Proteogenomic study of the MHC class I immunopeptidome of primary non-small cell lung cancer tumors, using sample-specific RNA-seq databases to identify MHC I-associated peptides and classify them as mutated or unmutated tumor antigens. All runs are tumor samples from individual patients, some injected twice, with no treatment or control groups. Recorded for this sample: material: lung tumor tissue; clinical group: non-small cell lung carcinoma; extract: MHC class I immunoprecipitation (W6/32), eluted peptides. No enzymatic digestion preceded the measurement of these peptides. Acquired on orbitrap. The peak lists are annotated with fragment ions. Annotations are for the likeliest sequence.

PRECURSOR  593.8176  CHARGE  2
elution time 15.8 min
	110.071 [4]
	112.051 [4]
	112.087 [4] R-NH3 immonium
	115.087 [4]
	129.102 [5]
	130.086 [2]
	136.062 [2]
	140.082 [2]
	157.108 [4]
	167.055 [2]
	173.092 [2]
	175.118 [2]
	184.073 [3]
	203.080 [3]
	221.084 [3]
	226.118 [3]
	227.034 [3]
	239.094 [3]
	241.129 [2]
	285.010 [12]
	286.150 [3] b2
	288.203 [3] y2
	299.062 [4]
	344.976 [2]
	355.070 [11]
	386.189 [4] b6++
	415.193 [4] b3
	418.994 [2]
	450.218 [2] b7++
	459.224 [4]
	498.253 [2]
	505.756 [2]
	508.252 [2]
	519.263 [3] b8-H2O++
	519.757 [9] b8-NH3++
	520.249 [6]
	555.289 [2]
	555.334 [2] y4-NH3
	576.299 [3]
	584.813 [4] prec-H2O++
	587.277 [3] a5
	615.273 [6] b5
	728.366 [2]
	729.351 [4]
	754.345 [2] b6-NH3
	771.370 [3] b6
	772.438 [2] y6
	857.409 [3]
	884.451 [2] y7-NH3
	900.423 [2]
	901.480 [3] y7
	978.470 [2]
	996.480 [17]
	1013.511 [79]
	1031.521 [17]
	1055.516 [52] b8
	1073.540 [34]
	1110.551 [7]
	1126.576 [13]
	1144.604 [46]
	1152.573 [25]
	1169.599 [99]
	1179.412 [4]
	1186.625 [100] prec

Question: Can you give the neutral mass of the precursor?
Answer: 1185.621 Da, obtained as 2 × (m/z − 1.00728).

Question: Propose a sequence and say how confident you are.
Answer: REEAERQRL [firm]